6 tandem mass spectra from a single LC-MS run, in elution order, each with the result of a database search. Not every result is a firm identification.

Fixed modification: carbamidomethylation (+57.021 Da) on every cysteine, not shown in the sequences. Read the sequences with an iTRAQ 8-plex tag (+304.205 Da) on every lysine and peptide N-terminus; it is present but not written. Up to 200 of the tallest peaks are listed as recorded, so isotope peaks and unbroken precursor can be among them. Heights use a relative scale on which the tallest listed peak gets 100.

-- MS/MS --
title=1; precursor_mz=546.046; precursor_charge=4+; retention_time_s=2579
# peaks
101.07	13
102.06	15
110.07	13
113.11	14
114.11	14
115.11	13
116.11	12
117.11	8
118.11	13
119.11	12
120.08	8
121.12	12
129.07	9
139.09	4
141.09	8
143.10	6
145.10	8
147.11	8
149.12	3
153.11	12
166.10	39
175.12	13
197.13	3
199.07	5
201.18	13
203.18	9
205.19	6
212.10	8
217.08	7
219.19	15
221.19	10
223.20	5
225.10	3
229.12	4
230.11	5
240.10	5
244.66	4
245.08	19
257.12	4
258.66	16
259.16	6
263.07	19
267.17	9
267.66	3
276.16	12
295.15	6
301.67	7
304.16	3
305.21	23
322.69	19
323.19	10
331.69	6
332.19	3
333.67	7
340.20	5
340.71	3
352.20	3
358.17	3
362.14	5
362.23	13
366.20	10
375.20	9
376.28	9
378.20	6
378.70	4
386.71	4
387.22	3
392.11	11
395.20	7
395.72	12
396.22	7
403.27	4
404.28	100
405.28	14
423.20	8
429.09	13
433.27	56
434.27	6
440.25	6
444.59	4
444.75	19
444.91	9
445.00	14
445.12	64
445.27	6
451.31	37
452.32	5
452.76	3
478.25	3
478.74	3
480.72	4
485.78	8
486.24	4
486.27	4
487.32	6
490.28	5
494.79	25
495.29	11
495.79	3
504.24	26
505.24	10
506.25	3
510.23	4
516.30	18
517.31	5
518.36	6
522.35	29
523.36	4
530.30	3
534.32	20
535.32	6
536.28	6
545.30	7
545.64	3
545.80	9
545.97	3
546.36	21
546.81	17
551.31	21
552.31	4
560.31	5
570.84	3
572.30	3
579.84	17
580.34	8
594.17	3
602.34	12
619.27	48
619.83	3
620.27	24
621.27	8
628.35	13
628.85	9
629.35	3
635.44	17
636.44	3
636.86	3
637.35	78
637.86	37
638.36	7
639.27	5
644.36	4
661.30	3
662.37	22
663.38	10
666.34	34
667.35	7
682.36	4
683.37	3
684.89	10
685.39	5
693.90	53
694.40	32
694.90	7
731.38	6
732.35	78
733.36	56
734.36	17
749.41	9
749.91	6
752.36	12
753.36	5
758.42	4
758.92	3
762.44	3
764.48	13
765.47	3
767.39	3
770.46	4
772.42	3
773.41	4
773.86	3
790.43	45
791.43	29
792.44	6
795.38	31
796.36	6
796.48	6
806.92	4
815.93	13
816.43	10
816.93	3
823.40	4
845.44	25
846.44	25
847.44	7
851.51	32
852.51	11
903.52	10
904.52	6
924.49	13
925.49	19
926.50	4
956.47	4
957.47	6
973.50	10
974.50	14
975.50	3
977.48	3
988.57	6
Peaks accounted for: y1 +K 451.31, y2 +A 522.35, y3 +L 635.44, y4 +E 764.48, y5 +S 851.51, y6 +H 988.57, y6++ 494.79, y8++ +GL 579.84, y9++ +N[Deamidated] 637.35, y10++ +L 693.90, y11++ +E 758.42, y12++ +D 815.93, b1 +V 404.28, b2 +M[Oxidation] 551.31, b3 +D 666.34, b4 +E 795.38, b11++ 773.86, y6-H2O++ 485.78, y8-H2O++ 570.84, y9-H2O++ 628.35, y10-H2O++ 684.89, y11-H2O++ 749.41, y12-H2O++ 806.92, b2-CH4SO 487.32, b3-CH4SO 602.34, b4-CH4SO 731.38, a1 376.28, a4 767.39, DEL internal 358.17, M[Oxidation]DE internal 392.11, GLHS internal 395.20, N[Deamidated]GLH internal 423.20, immonium E 102.06, immonium H 110.07, whole tag 305.21, tag reporter 113.11, tag reporter 114.11, tag reporter 115.11, tag reporter 116.11, tag reporter 117.11, tag reporter 118.11, tag reporter 119.11, tag reporter 121.12, b1 M+1 405.28, y1 M+1 452.32, y6++ M+1 495.29, y6++ M+2 495.79, y2 M+1 523.36, b2 M+1 552.31, y8++ M+1 580.34, y9-H2O++ M+1 628.85, y9-H2O++ M+2 629.35, y3 M+1 636.44, y9++ M+1 637.86, y9++ M+2 638.36, b3 M+1 667.35, y10-H2O++ M+1 685.39, y10++ M+1 694.40, y10++ M+2 694.90, y11-H2O++ M+1 749.91, y11++ M+1 758.92, y4 M+1 765.47, y12++ M+1 816.43, y12++ M+2 816.93, y5 M+1 852.51
Ranking:
  VM[Oxidation]DELN[Deamidated]GLHSELAK	probable
Mods: oxidation on M2 and deamidation on N6

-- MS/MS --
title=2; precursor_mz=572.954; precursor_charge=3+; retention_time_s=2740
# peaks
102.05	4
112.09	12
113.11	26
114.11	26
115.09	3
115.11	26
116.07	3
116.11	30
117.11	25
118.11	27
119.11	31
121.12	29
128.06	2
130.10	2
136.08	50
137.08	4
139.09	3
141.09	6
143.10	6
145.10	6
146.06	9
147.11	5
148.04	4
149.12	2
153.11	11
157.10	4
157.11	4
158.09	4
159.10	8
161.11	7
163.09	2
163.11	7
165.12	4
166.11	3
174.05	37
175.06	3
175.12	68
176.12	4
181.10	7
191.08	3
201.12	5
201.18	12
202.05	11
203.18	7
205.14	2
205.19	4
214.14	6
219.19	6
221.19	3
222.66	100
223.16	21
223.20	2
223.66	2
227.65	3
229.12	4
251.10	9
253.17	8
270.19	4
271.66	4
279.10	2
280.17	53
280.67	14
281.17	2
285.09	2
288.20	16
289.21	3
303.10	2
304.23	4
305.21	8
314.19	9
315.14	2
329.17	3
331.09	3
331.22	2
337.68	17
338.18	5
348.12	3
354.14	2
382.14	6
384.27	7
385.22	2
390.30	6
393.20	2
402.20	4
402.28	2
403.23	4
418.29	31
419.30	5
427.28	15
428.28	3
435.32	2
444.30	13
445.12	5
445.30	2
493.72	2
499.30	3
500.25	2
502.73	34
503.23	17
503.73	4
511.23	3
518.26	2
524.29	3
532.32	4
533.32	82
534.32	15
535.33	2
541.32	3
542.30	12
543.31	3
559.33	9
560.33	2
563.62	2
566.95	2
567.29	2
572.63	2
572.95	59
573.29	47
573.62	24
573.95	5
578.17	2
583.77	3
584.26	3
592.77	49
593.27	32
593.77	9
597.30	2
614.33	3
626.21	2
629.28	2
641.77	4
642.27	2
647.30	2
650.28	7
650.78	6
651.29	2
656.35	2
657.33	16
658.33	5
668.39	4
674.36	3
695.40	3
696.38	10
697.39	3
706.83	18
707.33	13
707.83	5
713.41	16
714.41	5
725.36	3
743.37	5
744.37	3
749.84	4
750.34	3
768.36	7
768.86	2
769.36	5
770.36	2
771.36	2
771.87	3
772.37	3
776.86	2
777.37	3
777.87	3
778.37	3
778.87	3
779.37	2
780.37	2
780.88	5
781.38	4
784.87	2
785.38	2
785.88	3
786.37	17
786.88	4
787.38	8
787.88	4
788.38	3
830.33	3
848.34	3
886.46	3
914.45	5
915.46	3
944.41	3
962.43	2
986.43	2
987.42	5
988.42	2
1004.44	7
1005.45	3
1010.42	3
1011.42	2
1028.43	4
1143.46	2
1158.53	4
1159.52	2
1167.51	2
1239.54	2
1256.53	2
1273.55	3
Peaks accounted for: y1 +R 175.12, y2 +R 331.22, y2++ 166.11, y3 +L 444.30, y3++ 222.66, y4 +D 559.33, y4++ 280.17, y5 +D 674.36, y5++ 337.68, y6++ +E 402.20, y8++ +YW[Dioxidation] 592.77, y9++ +D 650.28, b1 +L 418.29, b2 +D 533.32, b3 +Y 696.38, b4 +W[Dioxidation] 914.45, b6 +ED 1158.53, b7 +D 1273.55, b9++ +LR 771.87, y1-H2O 157.11, y1-NH3 158.09, y2-NH3 314.19, y3-NH3 427.28, y3-NH3++ 214.14, y4-H2O 541.32, y4-NH3 542.30, y4-NH3++ 271.66, y5-H2O 656.35, y5-NH3 657.33, y5-NH3++ 329.17, y6-H2O 785.38, y6-NH3 786.37, y6-H2O++ 393.20, y7-NH3 1004.44, y7-NH3++ 502.73, y8-NH3 1167.51, y8-H2O++ 583.77, y8-NH3++ 584.26, y9-NH3++ 641.77, a1 390.30, a3 668.39, a4 886.46, prec-H2O+++ 566.95, prec+++ 572.95, DL-CO internal 201.12, DL internal 229.12, DY-CO internal 251.10, LR internal 270.19, DY internal 279.10, W[Dioxidation]E internal 348.12, YW[Dioxidation]-CO internal 354.14, YW[Dioxidation] internal 382.14, DLR internal 385.22, DDLR internal 500.25, W[Dioxidation]EDD internal 578.17, DYW[Dioxidation]E internal 626.21, immonium E 102.05, immonium R-NH3 112.09, immonium Y 136.08, whole tag 305.21, tag reporter 113.11, tag reporter 114.11, tag reporter 115.11, tag reporter 116.11, tag reporter 117.11, tag reporter 118.11, tag reporter 119.11, tag reporter 121.12, immonium Y M+1 137.08, y1 M+1 176.12, y3++ M+1 223.16, y3++ M+2 223.66, y4++ M+1 280.67, y4++ M+2 281.17, y5++ M+1 338.18, b1 M+1 419.30, y3-NH3 M+1 428.28, y3 M+1 445.30, y7-NH3++ M+1 503.23, y7-NH3++ M+2 503.73, b2 M+1 534.32, b2 M+2 535.33, y4-NH3 M+1 543.31, y4 M+1 560.33, prec-H2O+++ M+1 567.29, prec+++ M+1 573.29, prec+++ M+2 573.62, prec+++ M+3 573.95, y8++ M+1 593.27, y8++ M+2 593.77, y9-NH3++ M+1 642.27, y9++ M+1 650.78, y9++ M+2 651.29, y5-NH3 M+1 658.33, b3 M+1 697.39, b9++ M+1 772.37, y6-NH3 M+1 787.38, y6-NH3 M+2 788.38, b4 M+1 915.46, y7-NH3 M+1 1005.45, b6 M+1 1159.52
Ranking:
  LDYW[Dioxidation]EDDLRR	probable
Mods: dioxidation on W4

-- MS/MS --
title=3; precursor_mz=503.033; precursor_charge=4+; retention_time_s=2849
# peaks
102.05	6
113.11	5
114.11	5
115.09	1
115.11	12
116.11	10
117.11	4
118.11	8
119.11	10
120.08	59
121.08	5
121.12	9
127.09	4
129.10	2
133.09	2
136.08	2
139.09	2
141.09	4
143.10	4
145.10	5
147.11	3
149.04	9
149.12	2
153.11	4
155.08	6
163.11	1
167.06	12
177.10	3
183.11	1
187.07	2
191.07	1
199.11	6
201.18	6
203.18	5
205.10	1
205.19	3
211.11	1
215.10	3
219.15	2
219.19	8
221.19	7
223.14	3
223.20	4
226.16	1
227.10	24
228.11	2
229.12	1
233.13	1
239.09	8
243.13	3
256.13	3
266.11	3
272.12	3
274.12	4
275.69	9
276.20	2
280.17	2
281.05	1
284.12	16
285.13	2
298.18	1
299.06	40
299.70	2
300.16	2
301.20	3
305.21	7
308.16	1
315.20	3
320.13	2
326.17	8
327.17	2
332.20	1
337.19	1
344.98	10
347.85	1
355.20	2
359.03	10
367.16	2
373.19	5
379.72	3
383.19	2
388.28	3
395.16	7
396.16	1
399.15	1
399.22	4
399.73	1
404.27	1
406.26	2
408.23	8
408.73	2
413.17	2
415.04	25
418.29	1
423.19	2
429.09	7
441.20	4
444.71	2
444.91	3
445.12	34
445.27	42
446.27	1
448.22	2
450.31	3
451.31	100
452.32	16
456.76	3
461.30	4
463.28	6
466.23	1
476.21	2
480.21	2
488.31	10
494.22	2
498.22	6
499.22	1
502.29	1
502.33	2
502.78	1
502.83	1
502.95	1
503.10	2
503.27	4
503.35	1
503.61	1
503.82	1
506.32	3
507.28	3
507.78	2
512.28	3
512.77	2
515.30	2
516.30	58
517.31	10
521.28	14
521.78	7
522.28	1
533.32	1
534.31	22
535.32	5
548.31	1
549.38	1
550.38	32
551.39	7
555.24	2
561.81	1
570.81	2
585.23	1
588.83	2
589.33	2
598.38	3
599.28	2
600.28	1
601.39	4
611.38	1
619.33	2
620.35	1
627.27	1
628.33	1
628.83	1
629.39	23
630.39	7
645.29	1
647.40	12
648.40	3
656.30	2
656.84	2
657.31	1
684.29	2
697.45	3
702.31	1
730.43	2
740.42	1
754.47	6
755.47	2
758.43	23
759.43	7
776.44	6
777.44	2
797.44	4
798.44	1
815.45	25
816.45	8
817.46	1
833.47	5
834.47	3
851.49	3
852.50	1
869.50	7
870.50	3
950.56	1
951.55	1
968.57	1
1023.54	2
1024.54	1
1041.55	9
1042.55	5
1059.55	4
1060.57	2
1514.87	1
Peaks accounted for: none made
Ranking: unidentified

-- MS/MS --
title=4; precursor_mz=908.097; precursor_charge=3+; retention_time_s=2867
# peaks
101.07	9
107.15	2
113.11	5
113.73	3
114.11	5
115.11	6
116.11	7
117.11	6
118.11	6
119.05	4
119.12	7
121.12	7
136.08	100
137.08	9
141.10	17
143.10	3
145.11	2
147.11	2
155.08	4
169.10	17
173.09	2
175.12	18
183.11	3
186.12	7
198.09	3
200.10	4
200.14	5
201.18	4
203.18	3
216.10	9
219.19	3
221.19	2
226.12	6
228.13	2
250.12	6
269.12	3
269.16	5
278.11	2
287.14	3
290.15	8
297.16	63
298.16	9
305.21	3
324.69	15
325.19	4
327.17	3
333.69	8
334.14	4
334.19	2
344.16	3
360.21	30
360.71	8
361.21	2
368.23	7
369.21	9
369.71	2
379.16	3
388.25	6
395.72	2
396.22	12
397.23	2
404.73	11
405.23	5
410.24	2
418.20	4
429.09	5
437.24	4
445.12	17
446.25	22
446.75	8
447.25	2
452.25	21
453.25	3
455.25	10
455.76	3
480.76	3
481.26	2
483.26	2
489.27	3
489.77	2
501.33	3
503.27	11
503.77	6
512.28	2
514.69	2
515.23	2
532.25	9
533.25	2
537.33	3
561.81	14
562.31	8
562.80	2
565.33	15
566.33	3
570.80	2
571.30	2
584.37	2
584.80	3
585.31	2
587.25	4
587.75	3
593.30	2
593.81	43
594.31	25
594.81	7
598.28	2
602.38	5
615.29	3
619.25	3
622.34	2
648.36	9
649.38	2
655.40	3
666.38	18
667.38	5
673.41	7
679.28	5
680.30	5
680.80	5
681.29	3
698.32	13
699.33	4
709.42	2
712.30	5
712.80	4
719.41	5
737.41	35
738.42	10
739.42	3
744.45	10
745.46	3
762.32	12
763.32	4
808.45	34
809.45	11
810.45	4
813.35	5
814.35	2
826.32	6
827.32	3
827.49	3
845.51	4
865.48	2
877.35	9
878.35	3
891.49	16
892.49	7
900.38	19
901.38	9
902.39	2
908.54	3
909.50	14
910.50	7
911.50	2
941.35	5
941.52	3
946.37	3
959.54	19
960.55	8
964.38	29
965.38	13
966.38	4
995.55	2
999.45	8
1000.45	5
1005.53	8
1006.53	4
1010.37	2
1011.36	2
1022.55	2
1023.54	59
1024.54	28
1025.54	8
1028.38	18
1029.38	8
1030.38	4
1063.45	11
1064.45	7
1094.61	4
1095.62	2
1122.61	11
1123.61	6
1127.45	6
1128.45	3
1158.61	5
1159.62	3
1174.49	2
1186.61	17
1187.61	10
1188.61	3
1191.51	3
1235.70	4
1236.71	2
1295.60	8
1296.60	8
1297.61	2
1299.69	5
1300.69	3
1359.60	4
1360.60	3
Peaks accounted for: y1 +R 175.12, y2 +D 290.15, y3 +Q 418.20, y4 +N 532.25, y6 +MM[Dioxidation] 826.32, y7 +D 941.35, y8 +S 1028.38, y8++ 514.69, y9 +V 1127.45, y12++ +PAQ 712.30, b1 +M[Oxidation] 452.25, b2 +L 565.33, b3 +T 666.38, b4 +A 737.41, b5 +A 808.45, b7 +TN 1023.54, b8 +Y 1186.61, b9 +L 1299.69, y4-NH3 515.23, y8-H2O 1010.37, y8-NH3 1011.36, y10-H2O++ 619.25, b2-CH4SO 501.33, b3-CH4SO 602.38, b3-H2O 648.36, b4-CH4SO 673.41, b4-H2O 719.41, b5-CH4SO 744.45, b6-CH4SO 845.51, b6-H2O 891.49, b7-CH4SO 959.54, b7-H2O 1005.53, b8-CH4SO 1122.61, b9-CH4SO 1235.70, a2 537.33, a4 709.42, a7 995.55, a8 1158.61, ATN-H2O internal 269.12, ATN internal 287.14, PAQ internal 297.16, TNY internal 379.16, PAQV internal 396.22, LPAQ internal 410.24, PAQVS internal 483.26, PAQVSD internal 598.28, immonium Q 101.07, immonium Y 136.08, whole tag 305.21, tag reporter 113.11, tag reporter 114.11, tag reporter 115.11, tag reporter 116.11, tag reporter 117.11, tag reporter 118.11, tag reporter 119.12, tag reporter 121.12, immonium Y M+1 137.08, PAQ internal M+1 298.16, PAQV internal M+1 397.23, b1 M+1 453.25, y4 M+1 533.25, b2 M+1 566.33, b3-H2O M+1 649.38, b3 M+1 667.38, y12++ M+1 712.80, b4 M+1 738.42, b4 M+2 739.42, b5-CH4SO M+1 745.46, b5 M+1 809.45, b5 M+2 810.45, y6 M+1 827.32, b6-H2O M+1 892.49, b7-CH4SO M+1 960.55, b7-H2O M+1 1006.53, b7 M+1 1024.54, b7 M+2 1025.54, y8 M+1 1029.38, y8 M+2 1030.38, b8-CH4SO M+1 1123.61, y9 M+1 1128.45, a8 M+1 1159.62, b8 M+1 1187.61, b8 M+2 1188.61, b9-CH4SO M+1 1236.71, b9 M+1 1300.69
Ranking:
  M[Oxidation]LTAATNYLPAQVSDMM[Dioxidation]NQDR	uncertain
  M[Oxidation]LTAATNYLPAQVSDM[Dioxidation]MNQDR	outside chance
The fragments leave the site open.

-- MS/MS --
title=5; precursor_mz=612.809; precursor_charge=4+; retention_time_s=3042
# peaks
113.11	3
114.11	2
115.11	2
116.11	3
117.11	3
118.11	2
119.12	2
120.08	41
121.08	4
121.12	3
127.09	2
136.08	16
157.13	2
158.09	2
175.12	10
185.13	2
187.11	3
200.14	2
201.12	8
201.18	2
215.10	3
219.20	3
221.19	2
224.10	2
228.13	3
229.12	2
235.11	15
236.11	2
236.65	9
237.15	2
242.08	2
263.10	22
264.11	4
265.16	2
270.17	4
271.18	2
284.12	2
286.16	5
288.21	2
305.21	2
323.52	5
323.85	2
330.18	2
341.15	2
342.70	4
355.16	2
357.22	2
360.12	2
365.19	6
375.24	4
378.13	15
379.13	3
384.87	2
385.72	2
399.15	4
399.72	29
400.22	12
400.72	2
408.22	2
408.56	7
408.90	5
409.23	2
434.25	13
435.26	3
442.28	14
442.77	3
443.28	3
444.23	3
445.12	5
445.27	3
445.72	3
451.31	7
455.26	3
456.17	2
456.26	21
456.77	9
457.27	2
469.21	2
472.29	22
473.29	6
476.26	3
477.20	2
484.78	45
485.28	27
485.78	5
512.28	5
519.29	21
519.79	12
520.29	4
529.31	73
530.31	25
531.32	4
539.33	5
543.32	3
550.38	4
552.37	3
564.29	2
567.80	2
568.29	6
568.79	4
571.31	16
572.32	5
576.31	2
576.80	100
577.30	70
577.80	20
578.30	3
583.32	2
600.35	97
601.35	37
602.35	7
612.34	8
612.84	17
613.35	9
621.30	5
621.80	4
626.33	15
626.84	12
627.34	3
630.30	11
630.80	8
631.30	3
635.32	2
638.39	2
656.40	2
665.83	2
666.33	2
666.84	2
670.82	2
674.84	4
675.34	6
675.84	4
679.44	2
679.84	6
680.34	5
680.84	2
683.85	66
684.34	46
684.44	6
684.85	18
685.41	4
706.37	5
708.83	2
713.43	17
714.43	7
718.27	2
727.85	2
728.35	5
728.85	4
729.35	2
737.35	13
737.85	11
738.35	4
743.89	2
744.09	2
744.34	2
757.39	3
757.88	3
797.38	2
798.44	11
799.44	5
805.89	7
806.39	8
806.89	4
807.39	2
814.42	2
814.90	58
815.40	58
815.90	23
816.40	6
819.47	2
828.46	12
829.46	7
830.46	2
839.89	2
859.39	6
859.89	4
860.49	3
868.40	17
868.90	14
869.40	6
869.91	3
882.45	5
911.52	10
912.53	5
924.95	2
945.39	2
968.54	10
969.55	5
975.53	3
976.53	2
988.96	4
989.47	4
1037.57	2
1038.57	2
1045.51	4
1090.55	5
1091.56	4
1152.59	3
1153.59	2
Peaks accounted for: none made
Ranking: unidentified

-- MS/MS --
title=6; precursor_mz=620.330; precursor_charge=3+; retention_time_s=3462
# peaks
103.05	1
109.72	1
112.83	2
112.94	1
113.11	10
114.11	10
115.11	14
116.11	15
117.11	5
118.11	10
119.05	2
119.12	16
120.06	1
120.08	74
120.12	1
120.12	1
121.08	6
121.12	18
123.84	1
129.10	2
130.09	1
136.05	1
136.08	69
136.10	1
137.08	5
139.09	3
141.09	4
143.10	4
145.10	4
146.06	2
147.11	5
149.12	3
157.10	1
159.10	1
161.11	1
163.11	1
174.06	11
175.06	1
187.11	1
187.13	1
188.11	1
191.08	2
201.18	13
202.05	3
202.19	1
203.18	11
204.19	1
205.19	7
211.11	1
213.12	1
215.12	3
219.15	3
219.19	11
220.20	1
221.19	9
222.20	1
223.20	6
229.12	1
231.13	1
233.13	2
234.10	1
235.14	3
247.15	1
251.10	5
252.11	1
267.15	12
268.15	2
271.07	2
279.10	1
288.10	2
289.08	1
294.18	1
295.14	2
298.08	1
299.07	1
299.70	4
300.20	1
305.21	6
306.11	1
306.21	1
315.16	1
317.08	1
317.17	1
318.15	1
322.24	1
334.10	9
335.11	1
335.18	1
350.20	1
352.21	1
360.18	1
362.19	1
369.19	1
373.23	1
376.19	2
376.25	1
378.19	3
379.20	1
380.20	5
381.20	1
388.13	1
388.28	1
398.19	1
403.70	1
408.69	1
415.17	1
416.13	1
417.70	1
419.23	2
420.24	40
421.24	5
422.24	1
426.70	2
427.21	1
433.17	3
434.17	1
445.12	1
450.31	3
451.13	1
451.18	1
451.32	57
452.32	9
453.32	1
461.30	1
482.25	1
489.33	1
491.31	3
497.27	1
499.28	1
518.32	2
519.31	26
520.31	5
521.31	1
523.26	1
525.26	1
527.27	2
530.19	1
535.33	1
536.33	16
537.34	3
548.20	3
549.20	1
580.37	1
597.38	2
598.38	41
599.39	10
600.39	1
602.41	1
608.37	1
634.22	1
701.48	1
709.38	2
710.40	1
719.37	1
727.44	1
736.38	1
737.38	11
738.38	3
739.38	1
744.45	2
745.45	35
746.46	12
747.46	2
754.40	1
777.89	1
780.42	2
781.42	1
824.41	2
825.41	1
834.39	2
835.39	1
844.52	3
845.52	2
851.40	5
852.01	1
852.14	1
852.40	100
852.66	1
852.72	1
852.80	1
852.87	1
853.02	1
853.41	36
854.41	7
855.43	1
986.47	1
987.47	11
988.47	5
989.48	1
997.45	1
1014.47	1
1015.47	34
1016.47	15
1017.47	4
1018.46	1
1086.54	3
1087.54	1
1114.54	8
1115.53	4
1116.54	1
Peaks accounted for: y1 +K 451.32, y2 +F 598.38, y2++ 299.70, y3 +F 745.45, y3++ 373.23, y4 +V 844.52, b1 +D 420.24, b2 +V 519.31, b3 +W[Dioxidation] 737.38, b4 +D 852.40, b5 +Y 1015.47, b6 +V 1114.54, y2-H2O 580.37, y3-H2O 727.44, b3-H2O 719.37, b4-H2O 834.39, b5-H2O 997.45, a2 491.31, a3 709.38, a4 824.41, a5 987.47, a6 1086.54, VF-CO internal 219.15, VF internal 247.15, DY-CO internal 251.10, FF-CO internal 267.15, DY internal 279.10, FF internal 295.14, W[Dioxidation]D-CO internal 306.11, VW[Dioxidation] internal 318.15, W[Dioxidation]D internal 334.10, VW[Dioxidation]D internal 433.17, immonium Y 136.08, whole tag 305.21, tag reporter 113.11, tag reporter 114.11, tag reporter 115.11, tag reporter 116.11, tag reporter 117.11, tag reporter 118.11, tag reporter 119.12, tag reporter 120.12, tag reporter 120.12, tag reporter 121.12, immonium Y M+1 137.08, DY-CO internal M+1 252.11, FF-CO internal M+1 268.15, y2++ M+1 300.20, whole tag M+1 306.21, W[Dioxidation]D internal M+1 335.11, b1 M+1 421.24, b1 M+2 422.24, VW[Dioxidation]D internal M+1 434.17, y1 M+1 452.32, y1 M+2 453.32, b2 M+1 520.31, b2 M+2 521.31, y2 M+1 599.39, y2 M+2 600.39, b3 M+1 738.38, b3 M+2 739.38, y3 M+1 746.46, y3 M+2 747.46, a4 M+1 825.41, b4-H2O M+1 835.39, y4 M+1 845.52, a5 M+1 988.47, a5 M+2 989.48, b5 M+1 1016.47, b5 M+2 1017.47, b5 M+3 1018.46, a6 M+1 1087.54, b6 M+1 1115.53, b6 M+2 1116.54
Ranking:
  DVW[Dioxidation]DYVFFK	probable
Mods: dioxidation on W3

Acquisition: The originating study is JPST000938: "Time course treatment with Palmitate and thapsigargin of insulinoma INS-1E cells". The sample originates from Rattus rattus. Experimental condition: material: INS-1E insulinoma cells; strain: INS-1E. Proteolysis: trypsin. Which instrument and fragmentation? LTQ Orbitrap Velos and HCD.